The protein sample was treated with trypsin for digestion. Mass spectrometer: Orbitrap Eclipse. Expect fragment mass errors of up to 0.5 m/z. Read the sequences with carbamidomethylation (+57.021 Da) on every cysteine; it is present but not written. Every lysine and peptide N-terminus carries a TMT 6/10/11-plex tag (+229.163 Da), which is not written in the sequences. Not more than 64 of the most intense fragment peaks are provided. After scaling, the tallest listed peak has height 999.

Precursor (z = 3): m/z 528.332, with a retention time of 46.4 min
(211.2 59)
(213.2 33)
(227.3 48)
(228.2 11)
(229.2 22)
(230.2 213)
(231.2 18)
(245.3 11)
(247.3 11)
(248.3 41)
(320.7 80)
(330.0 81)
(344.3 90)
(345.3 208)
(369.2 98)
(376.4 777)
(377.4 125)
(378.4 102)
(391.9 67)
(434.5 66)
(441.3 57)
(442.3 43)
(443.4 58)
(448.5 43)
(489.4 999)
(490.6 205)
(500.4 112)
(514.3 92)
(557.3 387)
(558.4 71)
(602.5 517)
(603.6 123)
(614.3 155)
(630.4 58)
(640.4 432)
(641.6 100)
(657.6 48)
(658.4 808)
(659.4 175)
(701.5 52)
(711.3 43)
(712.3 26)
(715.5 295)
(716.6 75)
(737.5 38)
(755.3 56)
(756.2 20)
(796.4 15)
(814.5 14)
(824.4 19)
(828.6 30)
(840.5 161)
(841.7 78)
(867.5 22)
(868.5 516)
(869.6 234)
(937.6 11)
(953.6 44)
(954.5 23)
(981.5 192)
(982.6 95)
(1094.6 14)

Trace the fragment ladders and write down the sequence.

The precursor appears at m/z 528.332 with charge 3+; its neutral mass is 1581.974 Da.

y series, reading in from the C-terminus, initial value water plus a proton (19.018):
y1 376.4: +357.4 = K(+229.16)
y2 489.4: +113.0 = L/I
y3 602.5: +113.1 = L/I
y4 715.5: +113.0 = L/I
y5 828.6: +113.1 = L/I
Between the last y ion and the whole peptide (MH+): 754.4 = an open gap

The b ions, taken from the N-terminus, build up from a proton (1.007):
b1 345.3: +344.3 = D with the terminal +229.16
b2 442.3: +97.0 = P
b3 557.3: +115.0 = D
b4 658.4: +101.1 = T
b5 755.3: +96.9 = P
b6 868.5: +113.2 = L/I
b7 981.5: +113.0 = L/I
Gap from the last b ion to MH+ - H2O: 583.5 = an open gap

matched_peptide = DPDTPILIIK; calculated_mass = 1581.975 Da. The mass differences alone cannot distinguish L from I.

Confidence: confident, 99%
Interpreted peaks:
330.0 b4++
345.3 b1
369.2 b5-H2O++
376.4 y1
377.4 y1 isotope
442.3 b2
489.4 y2
490.6 y2 isotope
514.3 y7++
557.3 b3
558.4 b3 isotope
602.5 y3
603.6 y3 isotope
630.4 a4
640.4 b4-H2O
658.4 b4
659.4 b4 isotope
715.5 y4
716.6 y4 isotope
737.5 b5-H2O
755.3 b5
756.2 b5 isotope
828.6 y5
868.5 b6
869.6 b6 isotope
981.5 b7
982.6 b7 isotope